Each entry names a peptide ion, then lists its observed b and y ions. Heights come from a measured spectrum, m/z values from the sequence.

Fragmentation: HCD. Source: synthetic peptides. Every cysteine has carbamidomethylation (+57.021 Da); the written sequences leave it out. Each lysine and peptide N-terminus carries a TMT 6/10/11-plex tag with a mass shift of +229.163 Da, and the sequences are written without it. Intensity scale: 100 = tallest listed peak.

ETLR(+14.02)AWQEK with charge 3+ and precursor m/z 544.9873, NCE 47
253.16	5	y2++
359.21	67	b1
372.23	20	b4++
376.28	85	y1
407.75	3	b5++
460.26	100	b2
500.79	5	b6++
505.32	64	y2
564.82	6	b7++
573.34	51	b3
587.35	5	y7++
633.38	41	y3
637.87	7	y8++
819.46	17	y4
890.49	16	y5

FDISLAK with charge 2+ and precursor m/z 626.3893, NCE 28
376.28	28	y1
377.24	29	b1
447.31	28	y2
492.27	100	b2
560.40	14	y3
605.35	30	b3
647.43	53	y4
692.38	14	b4
760.51	71	y5
805.47	14	b5
875.54	21	y6
876.50	22	b6

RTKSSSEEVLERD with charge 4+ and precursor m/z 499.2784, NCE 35
134.04	4	y1
193.64	3	b1++
266.64	6	y4++
290.15	20	y2
311.21	4	b4+++
316.17	3	y5++
340.22	4	b5+++
369.23	8	b6+++
412.24	35	b7+++
419.19	30	y3
455.26	100	b8+++
488.28	57	b9+++
525.98	16	b10+++
532.27	82	y4
553.34	4	b6++
568.99	18	b11+++
617.86	21	b7++
631.34	36	y5
682.38	58	b8++
731.92	19	b9++
760.38	20	y6
788.46	4	b10++
889.43	5	y7
976.46	4	y8

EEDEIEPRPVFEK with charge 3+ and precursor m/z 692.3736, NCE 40
359.21	16	b1
376.28	25	y1
424.76	5	y5++
488.26	12	b2
502.81	2	y6++
505.32	13	y2
551.33	100	y7++
603.28	57	b3
614.31	8	b8++
652.39	32	y3
672.40	8	y9++
712.37	1	b10++
732.32	72	b4
736.92	14	y10++
751.46	9	y4
785.90	2	b11++
794.43	4	y11++
845.41	31	b5
848.51	54	y5
850.42	4	b12++
858.95	6	y12++
974.45	47	b6
1071.50	2	b7
1101.66	3	y7

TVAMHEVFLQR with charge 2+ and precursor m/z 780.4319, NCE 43
175.12	50	y1
303.18	11	y2
331.22	57	b1
385.22	50	b5++
416.26	9	y3
430.29	35	b2
449.74	100	b6++
464.75	2	y7++
499.27	21	b7++
501.32	65	b3
563.33	14	y4
572.80	3	b8++
632.36	84	b4
662.40	28	y5
769.42	17	b5
791.44	12	y6
898.47	20	b6
928.50	13	y7
997.53	7	b7
1059.54	9	y8
1130.58	13	y9
1229.65	7	y10

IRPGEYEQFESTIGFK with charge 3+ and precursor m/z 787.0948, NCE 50
250.18	9	b2++
327.22	7	b4++
343.25	66	b1
376.28	100	y1
391.74	40	b5++
473.27	11	b6++
499.36	23	b2
523.34	24	y2
537.79	41	b7++
579.32	2	y8++
580.37	78	y3
601.82	27	b8++
653.43	4	b4
675.36	3	b9++
693.45	14	y4
739.88	2	b10++
782.47	34	b5
794.50	3	y5
881.53	3	y6
890.46	8	b13++
945.54	7	b6
1074.58	25	b7
1202.64	6	b8

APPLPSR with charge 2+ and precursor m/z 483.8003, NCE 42
175.12	43	y1
262.15	2	y2
285.17	4	y5++
301.21	100	b1
333.70	9	y6++
359.20	24	y3
398.26	24	b2
472.29	4	y4
495.31	2	b3
569.34	24	y5
608.40	36	b4
666.39	73	y6

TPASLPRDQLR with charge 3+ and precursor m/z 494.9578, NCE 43
175.12	69	y1
288.20	10	y2
331.22	100	b1
344.20	1	y5++
392.72	5	y6++
416.26	49	y3
428.27	2	b2
449.27	2	y7++
476.79	3	b7++
492.78	2	y8++
499.31	52	b3
528.30	2	y9++
531.29	18	y4
534.31	9	b8++
576.83	12	y10++
586.34	42	b4
598.34	2	b9++
699.42	5	b5
784.44	2	y6
984.56	1	y8

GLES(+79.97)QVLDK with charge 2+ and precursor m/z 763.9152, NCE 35
287.19	14	b1
376.28	100	y1
400.28	17	b2
491.30	16	y2
529.32	18	b3
604.39	21	y3
703.46	7	y4
831.51	6	y5
1151.55	6	b8

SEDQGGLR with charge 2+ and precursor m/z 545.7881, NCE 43
175.12	100	y1
288.20	3	y2
317.20	9	b1
345.22	2	y3
402.25	7	y4
446.24	11	b2
530.30	50	y5
561.27	46	b3
645.33	8	y6
689.33	8	b4
746.35	14	b5
774.37	4	y7
803.37	26	b6

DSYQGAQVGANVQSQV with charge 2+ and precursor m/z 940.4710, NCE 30
246.14	14	y2
333.18	22	y3
345.20	31	b1
432.23	6	b2
461.24	17	y4
595.29	16	b3
723.35	40	b4
780.37	28	b5
851.41	60	b6
901.47	6	y9
979.47	100	b7
1078.54	85	b8
1135.56	28	b9
1206.60	34	b10
1320.64	39	b11
1419.71	27	b12

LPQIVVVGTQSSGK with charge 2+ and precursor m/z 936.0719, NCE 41
343.25	100	b1
376.28	25	y1
433.30	24	y2
440.31	6	b2
520.33	20	y3
568.37	35	b3
607.36	22	y4
681.45	22	b4
735.42	8	y5
780.52	17	b5
836.47	8	y6
879.59	7	b6
893.49	27	y7
978.65	2	b7
992.56	14	y8
1091.63	8	y9
1190.69	6	y10
1303.78	1	y11
1528.89	1	y13